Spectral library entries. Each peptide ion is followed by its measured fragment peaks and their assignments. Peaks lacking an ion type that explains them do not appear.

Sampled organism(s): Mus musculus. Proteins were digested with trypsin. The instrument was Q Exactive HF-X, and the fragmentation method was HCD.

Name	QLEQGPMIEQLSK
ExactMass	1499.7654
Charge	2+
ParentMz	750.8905
101.071 / 31 a1
102.056 / 23 imm E
129.103 / 58 y1-H2O
147.113 / 29 y1
214.155 / 71 a2
225.125 / 25 b2-NH3
234.146 / 45 y2
240.098 / 30 EQ-H2O internal
242.150 / 59 b2
258.110 / 22 EQ internal
354.170 / 24 b3-NH3
371.193 / 44 b3
475.292 / 24 y4
539.252 / 25 b5-NH3
604.334 / 59 y5
717.423 / 26 y6
741.885 / 100 parent-H2O++
945.510 / 55 y8
1002.530 / 93 y9
1113.561 / 29 y10-NH3
1259.633 / 36 y11
Confidence in the match: confident, 99%

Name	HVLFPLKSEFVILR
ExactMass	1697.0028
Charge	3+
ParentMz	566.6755
102.056 / 13 imm E
110.072 / 72 imm H
120.081 / 86 imm F
175.119 / 38 y1
209.140 / 72 a2
233.165 / 60 LF-CO internal
237.135 / 64 b2
261.160 / 21 LF internal
288.203 / 60 y2
332.208 / 19 b3-H2O
350.219 / 19 b3
401.286 / 13 y3
496.301 / 16 y8++
497.288 / 62 b4
500.357 / 19 y4
601.370 / 53 y10++
647.424 / 37 y5
674.902 / 18 y11++
707.425 / 29 b6
731.443 / 14 y12++
776.467 / 26 y6
780.977 / 12 y13++
863.499 / 100 y7
991.593 / 27 y8
1201.731 / 13 y10
Confidence in the match: confident, 99%

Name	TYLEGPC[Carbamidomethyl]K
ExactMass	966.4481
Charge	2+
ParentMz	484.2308
102.055 / 12 imm E
129.103 / 100 y1-H2O
130.086 / 17 y1-NH3
136.076 / 16 imm Y
147.113 / 21 y1
237.124 / 58 a2
265.118 / 21 b2
461.215 / 21 y4
590.261 / 16 y5
703.346 / 31 y6
Confidence in the match: confident, 99%